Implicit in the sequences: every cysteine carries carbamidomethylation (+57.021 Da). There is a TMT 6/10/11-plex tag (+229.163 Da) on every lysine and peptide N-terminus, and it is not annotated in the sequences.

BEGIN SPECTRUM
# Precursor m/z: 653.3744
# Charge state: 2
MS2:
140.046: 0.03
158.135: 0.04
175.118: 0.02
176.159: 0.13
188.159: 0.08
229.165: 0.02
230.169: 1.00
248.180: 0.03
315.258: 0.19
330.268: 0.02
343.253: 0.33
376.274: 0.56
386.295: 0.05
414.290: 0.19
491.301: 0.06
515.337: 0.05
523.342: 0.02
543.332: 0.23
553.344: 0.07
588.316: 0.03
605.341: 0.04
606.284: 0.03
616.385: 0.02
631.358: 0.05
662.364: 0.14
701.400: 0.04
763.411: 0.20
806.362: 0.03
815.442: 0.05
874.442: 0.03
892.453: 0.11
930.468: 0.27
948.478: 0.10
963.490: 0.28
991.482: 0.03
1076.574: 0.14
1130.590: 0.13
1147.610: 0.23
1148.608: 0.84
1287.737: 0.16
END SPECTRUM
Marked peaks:
230.169,whole tag
315.258,a1
343.253,b1
376.274,y1
386.295,a2
414.290,b2
491.301,y2
515.337,a3
543.332,b3
588.316,y3-NH3
605.341,y3
662.364,y4
701.400,b5
763.411,y5
815.442,b6
874.442,y6-H2O
892.453,y6
930.468,b7
963.490,y7
What it could be:
  LAETGNDK (prob. 99%)
Modifications: only the fixed ones | Molecular formula: C50[13C]8H98N12[15N]2O19 | Precursor mass error: +0.1 ppm | Explained intensity: 63% | Bond coverage: 7 of 7 | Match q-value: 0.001 | Observed mass: 1304.734 Da | Residues whose order the peaks leave open: none

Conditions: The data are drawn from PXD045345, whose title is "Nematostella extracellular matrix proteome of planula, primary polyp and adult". The sample comes from Nematostella vectensis. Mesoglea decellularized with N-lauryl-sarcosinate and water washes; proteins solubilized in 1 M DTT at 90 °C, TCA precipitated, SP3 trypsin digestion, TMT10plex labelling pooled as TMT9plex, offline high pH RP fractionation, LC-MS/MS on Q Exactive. Recorded for this sample: material: decellularized mesoglea (extracellular matrix). Protein digestion was performed with trypsin. Mass spectrometer used: Q Exactive.